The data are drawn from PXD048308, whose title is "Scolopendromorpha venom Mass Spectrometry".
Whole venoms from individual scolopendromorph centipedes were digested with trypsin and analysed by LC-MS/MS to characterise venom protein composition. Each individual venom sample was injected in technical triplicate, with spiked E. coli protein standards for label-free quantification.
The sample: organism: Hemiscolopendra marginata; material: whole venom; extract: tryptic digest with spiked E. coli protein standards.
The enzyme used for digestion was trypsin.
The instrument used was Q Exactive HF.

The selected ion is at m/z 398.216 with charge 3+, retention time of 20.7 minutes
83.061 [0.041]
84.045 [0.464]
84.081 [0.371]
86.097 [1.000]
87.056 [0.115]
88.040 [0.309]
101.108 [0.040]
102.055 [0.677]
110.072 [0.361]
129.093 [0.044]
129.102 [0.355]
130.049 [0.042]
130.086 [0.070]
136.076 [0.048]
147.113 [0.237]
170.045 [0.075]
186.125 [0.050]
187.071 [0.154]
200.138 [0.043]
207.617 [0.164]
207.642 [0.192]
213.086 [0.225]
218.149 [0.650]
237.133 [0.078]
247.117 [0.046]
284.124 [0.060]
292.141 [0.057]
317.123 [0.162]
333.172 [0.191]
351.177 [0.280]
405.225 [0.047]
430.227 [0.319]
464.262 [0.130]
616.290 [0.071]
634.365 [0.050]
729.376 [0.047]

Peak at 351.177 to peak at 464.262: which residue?
Gap 113.085: leucine or isoleucine (L/I), residue mass 113.084.

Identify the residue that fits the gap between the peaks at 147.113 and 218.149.
The observed gap, 71.036, agrees with the residue mass of alanine (A), 71.037.

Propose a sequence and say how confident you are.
{"NVHIIGEPDAK": 0.99}

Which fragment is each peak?
- 147.113: y1
- 218.149: y2
- 333.172: y3
- 430.227: y4
- 616.290: y6
- 729.376: y7
- 351.177: b3
- 464.262: b4
- 634.365: b6
- 129.102: y1-H2O
- 130.086: y1-NH3
- 200.138: y2-H2O
- 87.056: a1
- 186.125: a2
- 187.071: internal GE
- 213.086: internal PD
- 237.133: internal VH
- 284.124: internal GEP
- 84.045: imm E-H2O
- 84.081: imm K-NH3
- 86.097: imm L/I
- 88.040: imm D
- 101.108: imm K
- 102.055: imm E
- 110.072: imm H